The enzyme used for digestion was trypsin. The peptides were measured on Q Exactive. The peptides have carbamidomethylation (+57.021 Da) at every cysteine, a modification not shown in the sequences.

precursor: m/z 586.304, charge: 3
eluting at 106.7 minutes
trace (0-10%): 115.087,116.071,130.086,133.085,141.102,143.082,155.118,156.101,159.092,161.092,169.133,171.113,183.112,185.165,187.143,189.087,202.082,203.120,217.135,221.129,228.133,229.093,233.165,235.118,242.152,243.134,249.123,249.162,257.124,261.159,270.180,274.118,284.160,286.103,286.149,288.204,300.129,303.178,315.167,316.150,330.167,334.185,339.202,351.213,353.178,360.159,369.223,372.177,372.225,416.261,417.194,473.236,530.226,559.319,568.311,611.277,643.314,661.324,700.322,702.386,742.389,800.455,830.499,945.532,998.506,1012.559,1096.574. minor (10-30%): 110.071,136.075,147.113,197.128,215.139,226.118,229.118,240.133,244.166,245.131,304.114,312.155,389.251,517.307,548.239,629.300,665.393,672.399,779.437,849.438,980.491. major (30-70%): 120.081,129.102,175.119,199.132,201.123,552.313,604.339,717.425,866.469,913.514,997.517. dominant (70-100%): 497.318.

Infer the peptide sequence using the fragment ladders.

The precursor has m/z 586.304 and charge 3+, which gives a neutral mass of 1755.890 Da.

y ladder as read from the C-terminus, with water plus a proton (19.018) as the base:
y1 175.119: +156.101 = R
y2 288.204: +113.085 = L/I
y3 389.251: +101.047 = T
y4 552.313: +163.062 = Y
y5 665.393: +113.080 = L/I
y6 779.437: +114.044 = N
y7 866.469: +87.032 = S
y8 997.517: +131.048 = M
y9 1096.574: +99.057 = V
Delta mass, final y ion to intact peptide (MH+): 660.32 = a gap (residues unknown)

Start at 1.007 (a proton) and follow the b series from the N-terminus:
b2 189.087: +188.080 = a gap that may be G + M, or S + T (this step gives no order)
b3 304.114: +115.027 = D
b4 417.194: +113.080 = L/I
b5 548.239: +131.045 = M
b6 661.324: +113.085 = L/I

These steps get as far as <gap 188.080>DLMLVMSNLYTLR, leaving the gaps open. L = Leu or Ile.

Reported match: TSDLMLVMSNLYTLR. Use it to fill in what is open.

188.080: TS, 188.080 by calculation
Peptide mass: 1755.890 Da (calculated).

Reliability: confident
Assignments: 136.075 imm. Y, 161.092 a2, 175.119 y1, 189.087 b2, 286.103 b3-H2O, 288.204 y2, 304.114 b3, 315.167 internal SNL, 316.150 internal SDL, 360.159 internal DLM, 372.225 y3-NH3, 389.251 y3, 417.194 b4, 530.226 b5-H2O, 548.239 b5, 552.313 y4, 643.314 b6-H2O, 661.324 b6, 665.393 y5, 742.389 b7-H2O, 779.437 y6, 849.438 y7-NH3, 866.469 y7, 980.491 y8-NH3, 997.517 y8, 1096.574 y9